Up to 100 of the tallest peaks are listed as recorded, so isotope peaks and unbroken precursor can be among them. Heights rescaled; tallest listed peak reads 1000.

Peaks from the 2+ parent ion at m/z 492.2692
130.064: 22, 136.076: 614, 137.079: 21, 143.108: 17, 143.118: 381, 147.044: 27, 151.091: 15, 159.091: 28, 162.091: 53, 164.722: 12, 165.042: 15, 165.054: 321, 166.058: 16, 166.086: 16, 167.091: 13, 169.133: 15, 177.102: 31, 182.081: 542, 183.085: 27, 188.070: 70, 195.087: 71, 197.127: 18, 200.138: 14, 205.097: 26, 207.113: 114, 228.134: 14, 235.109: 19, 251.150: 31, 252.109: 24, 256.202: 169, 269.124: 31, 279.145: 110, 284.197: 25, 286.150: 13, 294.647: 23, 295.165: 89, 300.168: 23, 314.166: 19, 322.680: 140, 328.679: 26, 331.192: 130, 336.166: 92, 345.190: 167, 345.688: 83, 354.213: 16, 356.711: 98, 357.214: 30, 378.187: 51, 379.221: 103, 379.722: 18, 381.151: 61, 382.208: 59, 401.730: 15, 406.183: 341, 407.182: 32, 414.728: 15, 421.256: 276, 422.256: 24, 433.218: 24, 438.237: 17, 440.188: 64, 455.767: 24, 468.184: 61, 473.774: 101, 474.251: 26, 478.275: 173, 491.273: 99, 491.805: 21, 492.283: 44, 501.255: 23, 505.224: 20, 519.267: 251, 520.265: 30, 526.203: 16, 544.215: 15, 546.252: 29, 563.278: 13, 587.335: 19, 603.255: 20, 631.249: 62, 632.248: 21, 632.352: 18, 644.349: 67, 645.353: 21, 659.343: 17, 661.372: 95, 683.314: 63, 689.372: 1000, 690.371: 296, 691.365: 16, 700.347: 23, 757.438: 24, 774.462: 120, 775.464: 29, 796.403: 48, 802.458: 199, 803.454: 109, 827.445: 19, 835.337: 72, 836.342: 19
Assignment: (cam)-LIHGPNLY
Match confidence: likely, 70%
Marked peaks:
- 136.076: imm. Y
- 137.079: imm. Y isotope
- 143.118: a1
- 167.091: int(HG-CO)
- 182.081: y1
- 183.085: y1 isotope
- 195.087: int(HG)
- 200.138: int(NL-CO)
- 228.134: int(NL)
- 251.150: int(IH)
- 256.202: a2
- 269.124: int(GPN)
- 284.197: b2
- 295.165: y2
- 345.190: b6(2+)
- 345.688: b6(2+) isotope
- 382.208: int(GPNL)
- 401.730: b7(2+)
- 406.183: int(HGPN)
- 407.182: int(HGPN) isotope
- 421.256: b3
- 422.256: b3 isotope
- 478.275: b4
- 546.252: y5-NH3
- 563.278: y5
- 683.314: y6-NH3
- 689.372: b6
- 690.371: b6 isotope
- 700.347: y6
- 774.462: a7
- 775.464: a7 isotope
- 796.403: y7-NH3
- 802.458: b7
- 803.454: b7 isotope

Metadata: The digest was prepared with chymotrypsin. Fragmentation: HCD; instrument: Q Exactive.